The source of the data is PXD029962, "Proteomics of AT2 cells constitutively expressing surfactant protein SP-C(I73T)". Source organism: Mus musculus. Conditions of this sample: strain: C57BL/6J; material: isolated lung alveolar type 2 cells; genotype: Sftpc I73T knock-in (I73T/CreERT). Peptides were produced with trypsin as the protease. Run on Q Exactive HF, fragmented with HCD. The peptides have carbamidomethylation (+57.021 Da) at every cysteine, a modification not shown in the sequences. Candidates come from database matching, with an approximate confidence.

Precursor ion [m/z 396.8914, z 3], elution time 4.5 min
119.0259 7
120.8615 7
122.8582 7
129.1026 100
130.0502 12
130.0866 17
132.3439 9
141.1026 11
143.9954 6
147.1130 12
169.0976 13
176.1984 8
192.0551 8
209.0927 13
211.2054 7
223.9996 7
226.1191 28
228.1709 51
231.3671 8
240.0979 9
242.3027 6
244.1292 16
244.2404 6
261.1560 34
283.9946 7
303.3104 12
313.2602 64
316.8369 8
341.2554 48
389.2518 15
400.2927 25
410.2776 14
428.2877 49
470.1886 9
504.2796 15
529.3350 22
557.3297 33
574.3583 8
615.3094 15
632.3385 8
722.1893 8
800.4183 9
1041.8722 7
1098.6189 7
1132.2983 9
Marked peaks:
| m/z | ion |
|---|---|
| 147.1130 | y1 +K |
| 261.1560 | y2 +N |
| 389.2518 | y3 +K |
| 504.2796 | y4 +D |
| 632.3385 | y5 +Q |
| 228.1709 | b2 +GK[Trimethyl] |
| 341.2554 | b3 +I |
| 428.2877 | b4 +S |
| 557.3297 | b5 +E |
| 800.4183 | b7 +QD |
| 129.1026 | y1-H2O |
| 130.0866 | y1-NH3 |
| 244.1292 | y2-NH3 |
| 615.3094 | y5-NH3 |
| 410.2776 | b4-H2O |
| 313.2602 | a3 |
| 400.2927 | a4 |
| 529.3350 | a5 |
Assignment: GK[Trimethyl]ISEQDKNK
Confidence in the match: 85%
Could also be: nothing close
Modified residues: trimethylation on K2; Chemical formula: C50H89N15O18; Theoretical neutral mass: 1187.6510 Da; Error: +1.2 ppm; Cleavages seen: 8 of 9; Precursor neutral mass: 1187.652 Da